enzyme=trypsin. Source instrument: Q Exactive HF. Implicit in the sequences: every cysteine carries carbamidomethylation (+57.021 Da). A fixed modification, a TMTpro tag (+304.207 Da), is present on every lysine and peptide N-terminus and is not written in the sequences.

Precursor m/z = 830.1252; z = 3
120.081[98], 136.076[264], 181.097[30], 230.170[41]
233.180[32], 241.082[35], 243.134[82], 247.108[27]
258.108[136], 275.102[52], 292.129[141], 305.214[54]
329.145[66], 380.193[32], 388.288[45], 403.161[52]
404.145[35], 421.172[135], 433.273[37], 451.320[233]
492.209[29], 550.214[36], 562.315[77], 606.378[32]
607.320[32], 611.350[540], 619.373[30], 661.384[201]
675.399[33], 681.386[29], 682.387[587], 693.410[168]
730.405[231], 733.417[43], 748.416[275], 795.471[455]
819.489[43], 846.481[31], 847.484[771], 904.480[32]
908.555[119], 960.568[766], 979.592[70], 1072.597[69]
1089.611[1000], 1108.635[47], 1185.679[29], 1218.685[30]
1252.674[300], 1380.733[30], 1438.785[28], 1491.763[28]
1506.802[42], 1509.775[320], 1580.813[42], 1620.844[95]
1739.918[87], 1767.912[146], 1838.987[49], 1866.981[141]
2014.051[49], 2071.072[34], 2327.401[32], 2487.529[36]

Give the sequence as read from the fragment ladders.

Neutral mass 2487.354 Da (precursor m/z 830.1252, 3+).

y series from the C-terminal end, starting value H2O + H+ (19.018):
y1 451.320: +432.302 = K(+304.21)
y2 611.350: +160.030 = C(+57.02)
y3 682.387: +71.037 = A
y4 795.471: +113.084 = L/I
y5 908.555: +113.084 = L/I
y6 979.592: +71.037 = A
y7 1108.635: +129.043 = E
Last y ion to MH+: 1379.73 = a gap that this step does not resolve

b series, N-terminal end first, starting from the mass of a proton (1.007):
b1 433.273: +432.266 = Q with the terminal +304.21
b2 562.315: +129.042 = E
b3 661.384: +99.069 = V
b4 748.416: +87.032 = S
b5 847.484: +99.068 = V
b6 960.568: +113.084 = L/I
b7 1089.611: +129.043 = E
b8 1252.674: +163.063 = Y
b9 1380.733: +128.059 = Q
b10 1509.775: +129.042 = E
b11 1580.813: +71.038 = A

It matches QEVSVIEYQEAILACK, which is 2487.354 Da by calculation. Telling L from I takes more than these masses.

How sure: 0.99
Labelled peaks: [(1089.611, "b7"), (847.484, "b5"), (960.568, "b6"), (682.387, "y3"), (611.350, "y2"), (795.471, "y4"), (1509.775, "b10"), (1252.674, "b8"), (748.416, "b4"), (136.076, "immonium Y"), (451.320, "y1"), (730.405, "b4-H2O"), (661.384, "b3"), (292.129, "internal YQ"), (258.108, "internal QE"), (421.172, "internal EYQ"), (908.555, "y5"), (243.134, "internal IE"), (562.315, "b2"), (979.592, "y6"), (329.145, "internal QEA"), (305.214, "cleaved tag"), (403.161, "internal EYQ-H2O"), (1108.635, "y7"), (819.489, "a5"), (1580.813, "b11"), (433.273, "b1"), (550.214, "internal EYQE"), (1380.733, "b9"), (1218.685, "y8-H2O"), (492.209, "internal YQEA"), (1491.763, "b10-H2O")]